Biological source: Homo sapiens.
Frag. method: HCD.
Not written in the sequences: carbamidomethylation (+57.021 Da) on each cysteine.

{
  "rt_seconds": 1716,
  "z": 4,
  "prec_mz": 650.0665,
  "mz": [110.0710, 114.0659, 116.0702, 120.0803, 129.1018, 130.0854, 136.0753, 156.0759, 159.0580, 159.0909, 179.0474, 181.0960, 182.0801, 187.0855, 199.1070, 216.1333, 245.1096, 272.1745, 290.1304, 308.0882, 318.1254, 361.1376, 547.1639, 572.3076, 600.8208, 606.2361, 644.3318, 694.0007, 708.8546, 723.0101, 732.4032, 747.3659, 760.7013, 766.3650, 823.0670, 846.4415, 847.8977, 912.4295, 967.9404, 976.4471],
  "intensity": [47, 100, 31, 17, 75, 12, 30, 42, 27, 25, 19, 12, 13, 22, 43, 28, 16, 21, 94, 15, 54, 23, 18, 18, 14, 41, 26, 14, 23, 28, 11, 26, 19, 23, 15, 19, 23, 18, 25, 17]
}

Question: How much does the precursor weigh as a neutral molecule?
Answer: M = (m/z − 1.00728) × 4 = 2596.237 Da.

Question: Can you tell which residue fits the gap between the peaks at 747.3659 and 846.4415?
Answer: A difference of 99.0756 is observed; it matches valine (V), residue mass 99.0684.

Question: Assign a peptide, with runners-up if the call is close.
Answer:
1. MWISKQEYDESGPSIVHRKCF 99%

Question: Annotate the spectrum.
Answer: 747.3659 y5, 846.4415 y6 +V, 572.3076 y9²⁺ +PSI, 600.8208 y10²⁺ +G, 644.3318 y11²⁺ +S, 708.8546 y12²⁺ +E, 766.3650 y13²⁺ +D, 847.8977 y14²⁺ +Y, 912.4295 y15²⁺ +E, 976.4471 y16²⁺ +Q, 694.0007 y17³⁺ +K, 723.0101 y18³⁺ +S, 760.7013 y19³⁺ +I, 318.1254 b2 +MW, 967.9404 y16-NH3²⁺, 290.1304 a2, 216.1333 int(SK), 110.0710 immonium H, 120.0803 immonium F, 136.0753 immonium Y, 159.0909 immonium W

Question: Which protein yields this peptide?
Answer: Actin, cytoplasmic 2 (ACTG1, P63261), residues 355 to 375 (shared; other genes: 5).

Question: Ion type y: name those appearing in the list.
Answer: y5, y6, y9, y10, y11, y12, y13, y14, y15, y16, y17, y18 and y19.

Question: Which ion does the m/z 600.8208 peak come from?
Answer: The signal at m/z 600.8208 corresponds to y10²⁺, namely the last 10 residues (GPSIVHRKCF), charge 2+.

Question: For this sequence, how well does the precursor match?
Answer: Computed m/z 650.0623, giving +6.4 ppm error.